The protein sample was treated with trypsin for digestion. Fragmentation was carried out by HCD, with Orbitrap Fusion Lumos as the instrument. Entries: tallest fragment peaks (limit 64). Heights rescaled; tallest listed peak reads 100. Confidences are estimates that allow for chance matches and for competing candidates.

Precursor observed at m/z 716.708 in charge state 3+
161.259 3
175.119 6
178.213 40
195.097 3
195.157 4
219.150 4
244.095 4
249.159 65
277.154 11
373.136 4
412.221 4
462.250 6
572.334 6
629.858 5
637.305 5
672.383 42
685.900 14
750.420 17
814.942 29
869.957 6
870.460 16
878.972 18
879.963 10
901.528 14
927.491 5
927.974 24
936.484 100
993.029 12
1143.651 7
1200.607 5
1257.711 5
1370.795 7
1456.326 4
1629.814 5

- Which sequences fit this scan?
  YIDQEELNK[+114.0429]TKPIWTR
Confidence: fairly high
Other contenders: -

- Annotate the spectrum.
  y1 (175.119), int DQ (244.095), a2 (249.159), b2 (277.154), int DQE (373.136), y3 (462.250), y8^2 (572.334), y5 (672.383), y10^2 (685.900), y11^2 (750.420), y12^2 (814.942), y13-NH3^2 (870.460), y13^2 (878.972), y7 (901.528), b14-H2O^2 (927.974), y14^2 (936.484), y15^2 (993.029), y9 (1257.711), y10 (1370.795)